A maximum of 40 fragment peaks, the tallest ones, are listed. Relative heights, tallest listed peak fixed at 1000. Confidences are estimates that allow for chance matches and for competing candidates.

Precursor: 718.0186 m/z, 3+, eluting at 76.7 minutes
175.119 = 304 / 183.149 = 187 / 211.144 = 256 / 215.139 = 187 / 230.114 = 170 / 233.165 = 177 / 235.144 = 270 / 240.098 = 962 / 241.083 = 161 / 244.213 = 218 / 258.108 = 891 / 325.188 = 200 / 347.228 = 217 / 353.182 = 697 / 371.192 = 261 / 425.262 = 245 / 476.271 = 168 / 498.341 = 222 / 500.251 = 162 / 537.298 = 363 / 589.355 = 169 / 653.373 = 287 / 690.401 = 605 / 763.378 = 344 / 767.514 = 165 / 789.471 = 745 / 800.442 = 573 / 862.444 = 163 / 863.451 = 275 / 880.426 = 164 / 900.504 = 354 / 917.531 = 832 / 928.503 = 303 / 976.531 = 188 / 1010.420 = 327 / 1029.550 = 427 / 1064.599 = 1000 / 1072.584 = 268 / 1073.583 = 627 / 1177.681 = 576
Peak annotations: y1 (175.12), y3 (425.26), y5 (653.37), y6 (800.44), y7 (928.50), y8 (1029.55), b9 (1010.42)
Possible sequences:
* DQHGVNETELTQFIDHLR (90%)
Modifications: none
Chemical formula: C92H142N28O32
Calculated monoisotopic mass: 2151.0345 Da
Share of listed intensity explained: 17%
Bond coverage: 7 of 17
Measured neutral mass: 2151.034 Da
Likely co-fragmented peptide: EQLFQVTLESLK, 2+, precursor 717.90. Ions: b2 (258.11), y3 (347.23), b3 (371.19), y4 (476.27), y5 (589.36), y6 (690.40), y7 (789.47), y8 (917.53), y9 (1064.60), y10 (1177.68)

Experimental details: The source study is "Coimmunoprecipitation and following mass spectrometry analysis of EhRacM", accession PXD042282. Derived from Entamoeba histolytica HM-1:IMSS. Conditions of this sample: strain: HM-1:IMSS; material: trophozoites; genotype: HA-EhRacM overexpression; treatment: DSP crosslinking; medium: BIS medium; extract: anti-HA co-immunoprecipitation eluate. Digestion protease: trypsin. Recorded on Orbitrap Fusion Lumos.